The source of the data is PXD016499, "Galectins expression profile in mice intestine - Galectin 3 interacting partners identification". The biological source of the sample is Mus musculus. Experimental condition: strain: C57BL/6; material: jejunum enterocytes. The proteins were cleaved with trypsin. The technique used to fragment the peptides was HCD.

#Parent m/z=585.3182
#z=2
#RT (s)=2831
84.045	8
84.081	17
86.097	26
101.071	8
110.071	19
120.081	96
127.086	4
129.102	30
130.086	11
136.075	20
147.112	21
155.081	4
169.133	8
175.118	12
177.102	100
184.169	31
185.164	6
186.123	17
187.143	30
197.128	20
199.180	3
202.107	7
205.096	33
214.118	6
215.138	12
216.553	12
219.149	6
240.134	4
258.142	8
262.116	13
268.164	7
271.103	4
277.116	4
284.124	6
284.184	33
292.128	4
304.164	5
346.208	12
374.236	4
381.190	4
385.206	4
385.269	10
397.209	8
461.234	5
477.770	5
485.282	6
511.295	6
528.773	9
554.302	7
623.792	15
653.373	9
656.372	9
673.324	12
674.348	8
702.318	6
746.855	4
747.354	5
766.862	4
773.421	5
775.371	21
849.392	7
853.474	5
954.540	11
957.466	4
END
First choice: (+26)-IGAEVYHNLK
How sure: 50%
Next best: -
Precursor neutral mass: 1168.622 Da
Peaks accounted for:
imm(E-H2O)	84.045
imm(K-NH3)	84.081
imm(L/I)	86.097
imm(H)	110.071
y1-H2O	129.102
y1-NH3	130.086
imm(Y)	136.075
y1	147.112
a2	169.133
b2	197.128
b3	268.164
y3	374.236
b4	397.209
y4	511.295
y6	773.421